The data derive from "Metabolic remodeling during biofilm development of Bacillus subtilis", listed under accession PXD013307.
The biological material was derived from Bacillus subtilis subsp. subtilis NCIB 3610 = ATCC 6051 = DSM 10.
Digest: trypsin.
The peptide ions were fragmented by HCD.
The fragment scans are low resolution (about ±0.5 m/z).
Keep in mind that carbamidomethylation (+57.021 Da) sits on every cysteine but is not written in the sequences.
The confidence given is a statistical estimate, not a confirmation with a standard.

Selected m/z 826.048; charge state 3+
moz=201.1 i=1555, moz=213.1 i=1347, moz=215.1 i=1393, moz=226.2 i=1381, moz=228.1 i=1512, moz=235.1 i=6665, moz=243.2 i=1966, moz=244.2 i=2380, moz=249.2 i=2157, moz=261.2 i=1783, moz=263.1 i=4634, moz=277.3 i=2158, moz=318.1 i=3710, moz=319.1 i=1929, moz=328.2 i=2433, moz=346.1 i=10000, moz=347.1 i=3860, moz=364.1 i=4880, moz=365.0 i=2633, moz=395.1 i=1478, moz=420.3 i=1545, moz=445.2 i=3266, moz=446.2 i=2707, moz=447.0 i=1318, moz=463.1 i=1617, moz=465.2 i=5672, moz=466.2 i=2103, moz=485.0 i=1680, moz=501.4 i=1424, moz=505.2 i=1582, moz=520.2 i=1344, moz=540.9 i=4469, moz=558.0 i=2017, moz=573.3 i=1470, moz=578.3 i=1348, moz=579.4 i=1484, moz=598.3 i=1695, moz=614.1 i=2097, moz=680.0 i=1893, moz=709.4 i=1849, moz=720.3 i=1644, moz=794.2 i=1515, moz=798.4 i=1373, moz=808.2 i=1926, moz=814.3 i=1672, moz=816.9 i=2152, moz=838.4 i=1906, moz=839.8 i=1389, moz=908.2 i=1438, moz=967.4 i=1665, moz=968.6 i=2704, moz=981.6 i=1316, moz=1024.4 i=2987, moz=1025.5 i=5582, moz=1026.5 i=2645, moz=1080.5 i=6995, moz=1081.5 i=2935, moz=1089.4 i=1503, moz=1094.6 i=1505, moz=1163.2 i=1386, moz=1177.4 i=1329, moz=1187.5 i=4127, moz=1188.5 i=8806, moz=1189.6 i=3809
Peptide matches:
* LYMSVDMEGISGLPDDTFVDSGK [possible, 60%]
Measured neutral mass: 2475.122 Da
Explained peaks:
moz=201.1 i=1555 label=n/a, moz=213.1 i=1347 label=n/a, moz=215.1 i=1393 label=n/a, moz=226.2 i=1381 label=n/a, moz=228.1 i=1512 label=n/a, moz=235.1 i=6665 label=n/a, moz=243.2 i=1966 label=n/a, moz=244.2 i=2380 label=n/a, moz=249.2 i=2157 label=a_2, moz=261.2 i=1783 label=n/a, moz=263.1 i=4634 label=n/a, moz=277.3 i=2158 label=b_2, moz=318.1 i=3710 label=n/a, moz=319.1 i=1929 label=n/a, moz=328.2 i=2433 label=n/a, moz=346.1 i=10000 label=n/a, moz=347.1 i=3860 label=n/a, moz=364.1 i=4880 label=n/a, moz=365.0 i=2633 label=n/a, moz=395.1 i=1478 label=n/a, moz=420.3 i=1545 label=n/a, moz=445.2 i=3266 label=n/a, moz=446.2 i=2707 label=n/a, moz=447.0 i=1318 label=n/a, moz=463.1 i=1617 label=n/a, moz=465.2 i=5672 label=n/a, moz=466.2 i=2103 label=n/a, moz=485.0 i=1680 label=n/a, moz=501.4 i=1424 label=n/a, moz=505.2 i=1582 label=y_5, moz=520.2 i=1344 label=n/a, moz=540.9 i=4469 label=y_10^2, moz=558.0 i=2017 label=n/a, moz=573.3 i=1470 label=n/a, moz=578.3 i=1348 label=n/a, moz=579.4 i=1484 label=n/a, moz=598.3 i=1695 label=n/a, moz=614.1 i=2097 label=b_11^2, moz=680.0 i=1893 label=n/a, moz=709.4 i=1849 label=b_6, moz=720.3 i=1644 label=n/a, moz=794.2 i=1515 label=n/a, moz=798.4 i=1373 label=n/a, moz=808.2 i=1926 label=n/a, moz=814.3 i=1672 label=n/a, moz=816.9 i=2152 label=n/a, moz=838.4 i=1906 label=n/a, moz=839.8 i=1389 label=n/a, moz=908.2 i=1438 label=n/a, moz=967.4 i=1665 label=n/a, moz=968.6 i=2704 label=n/a, moz=981.6 i=1316 label=n/a, moz=1024.4 i=2987 label=n/a, moz=1025.5 i=5582 label=n/a, moz=1026.5 i=2645 label=n/a, moz=1080.5 i=6995 label=y_10, moz=1081.5 i=2935 label=y_10+i, moz=1089.4 i=1503 label=n/a, moz=1094.6 i=1505 label=n/a, moz=1163.2 i=1386 label=n/a, moz=1177.4 i=1329 label=n/a, moz=1187.5 i=4127 label=n/a, moz=1188.5 i=8806 label=n/a, moz=1189.6 i=3809 label=n/a